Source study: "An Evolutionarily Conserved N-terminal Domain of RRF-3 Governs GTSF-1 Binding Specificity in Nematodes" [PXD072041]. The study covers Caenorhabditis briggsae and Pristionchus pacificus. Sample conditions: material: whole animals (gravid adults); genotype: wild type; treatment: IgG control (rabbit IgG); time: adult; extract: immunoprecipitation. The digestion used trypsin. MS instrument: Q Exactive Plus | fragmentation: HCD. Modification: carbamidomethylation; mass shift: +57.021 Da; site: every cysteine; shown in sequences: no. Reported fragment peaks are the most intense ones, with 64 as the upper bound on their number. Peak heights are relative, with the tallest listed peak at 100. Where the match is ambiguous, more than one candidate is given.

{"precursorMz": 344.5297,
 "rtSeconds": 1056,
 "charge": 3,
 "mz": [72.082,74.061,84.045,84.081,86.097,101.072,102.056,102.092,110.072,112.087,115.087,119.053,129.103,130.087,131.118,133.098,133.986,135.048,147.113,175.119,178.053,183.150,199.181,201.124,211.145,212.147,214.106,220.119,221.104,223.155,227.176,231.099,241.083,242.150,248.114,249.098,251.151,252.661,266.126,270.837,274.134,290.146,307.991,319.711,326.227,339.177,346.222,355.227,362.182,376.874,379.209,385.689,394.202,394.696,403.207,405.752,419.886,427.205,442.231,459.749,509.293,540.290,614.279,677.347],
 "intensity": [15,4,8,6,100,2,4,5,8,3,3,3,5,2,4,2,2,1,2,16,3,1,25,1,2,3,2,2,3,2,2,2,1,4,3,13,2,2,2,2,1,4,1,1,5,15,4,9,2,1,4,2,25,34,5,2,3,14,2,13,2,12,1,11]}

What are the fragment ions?
| m/z | ion |
|---|---|
| 175.119 | y1 |
| 290.146 | y2 |
| 427.205 | y3 |
| 214.106 | y3++ |
| 540.290 | y4 |
| 677.347 | y5 |
| 339.177 | y5++ |
| 403.207 | y6++ |
| 459.749 | y7++ |
| 227.176 | b2 |
| 394.202 | y6-H2O++ |
| 394.696 | y6-NH3++ |
| 199.181 | a2 |
| 223.155 | internal-HI-CO |
| 242.150 | internal-IQ |
| 251.151 | internal-HI |
| 266.126 | internal-QH |
| 379.209 | internal-IQH |
| 84.045 | Q-NH3 immonium |
| 86.097 | L/I immonium |
| 101.072 | Q immonium |
| 110.072 | H immonium |
| 112.087 | R-NH3 immonium |

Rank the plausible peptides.
1) LIQHIHDR, confident, 99%